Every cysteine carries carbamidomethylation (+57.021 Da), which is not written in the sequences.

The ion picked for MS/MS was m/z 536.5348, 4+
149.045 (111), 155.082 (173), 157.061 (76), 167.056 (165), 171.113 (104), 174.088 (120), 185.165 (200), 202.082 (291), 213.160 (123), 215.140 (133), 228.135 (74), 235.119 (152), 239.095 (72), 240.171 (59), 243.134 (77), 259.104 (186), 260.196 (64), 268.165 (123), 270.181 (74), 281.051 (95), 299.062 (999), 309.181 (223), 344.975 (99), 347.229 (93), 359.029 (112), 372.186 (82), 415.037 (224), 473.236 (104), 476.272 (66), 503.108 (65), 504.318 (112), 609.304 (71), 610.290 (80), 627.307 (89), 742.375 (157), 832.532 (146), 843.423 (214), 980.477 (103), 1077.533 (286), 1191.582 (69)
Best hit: NSGITPGIVLNPHTHEESIK (65%); else NSGITPGIVLNPHTHEESLK (35%)
These differ only by I and L, which have the same mass.
Precursor neutral mass: 2142.110 Da
Fragment matches (best match): a2 174.088, b2 202.082, b3 259.104, y2 260.196, internal PGI 268.165, internal GIV 270.181, y3 347.229, b4 372.186, b5 473.236, y4 476.272, b7-H2O 609.304, b7-NH3 610.290, b7 627.307, y6 742.375, y7 843.423, y8 980.477, y9 1077.533, y10 1191.582

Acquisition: The sample: organism: Helicobacter pylori. Protein cleavage by trypsin.